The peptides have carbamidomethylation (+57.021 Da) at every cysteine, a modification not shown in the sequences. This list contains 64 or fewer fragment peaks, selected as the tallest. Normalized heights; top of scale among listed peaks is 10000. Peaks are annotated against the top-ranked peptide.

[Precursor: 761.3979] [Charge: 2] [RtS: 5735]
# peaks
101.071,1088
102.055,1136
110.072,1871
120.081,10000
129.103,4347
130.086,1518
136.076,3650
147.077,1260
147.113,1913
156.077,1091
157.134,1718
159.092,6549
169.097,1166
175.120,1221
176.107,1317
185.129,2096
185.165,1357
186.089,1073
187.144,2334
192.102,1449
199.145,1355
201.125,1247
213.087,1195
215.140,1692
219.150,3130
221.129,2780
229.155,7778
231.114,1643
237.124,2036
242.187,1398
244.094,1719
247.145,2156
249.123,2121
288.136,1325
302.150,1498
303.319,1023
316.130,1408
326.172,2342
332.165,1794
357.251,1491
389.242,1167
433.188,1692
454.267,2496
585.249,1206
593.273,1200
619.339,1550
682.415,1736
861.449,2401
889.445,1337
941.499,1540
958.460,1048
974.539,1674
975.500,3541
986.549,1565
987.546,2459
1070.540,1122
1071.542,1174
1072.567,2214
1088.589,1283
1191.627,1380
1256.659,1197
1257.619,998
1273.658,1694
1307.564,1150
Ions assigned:
y1: 147.113
y3: 389.242
y5: 619.339
y7: 861.449
y8: 975.500
y9: 1088.589
y11: 1273.658
b2: 249.123
y1-H2O: 129.103
y1-NH3: 130.086
y8-NH3: 958.460
y9-NH3: 1071.542
y11-NH3: 1256.659
b2-H2O: 231.114
b3-H2O: 302.150
a2: 221.129
E immonium: 102.055
F immonium: 120.081
Plausible peptides:
1. FTANLNEITEIEK (confidence 0.99)
PTMs: none | Chemical formula: C67H108N16O24 | Theoretical neutral mass: 1520.7722 Da | Mass error: +5.9 ppm | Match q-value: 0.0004 | Measured neutral mass: 1520.781 Da

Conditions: The protease used was trypsin. The peptide ions were fragmented by HCD.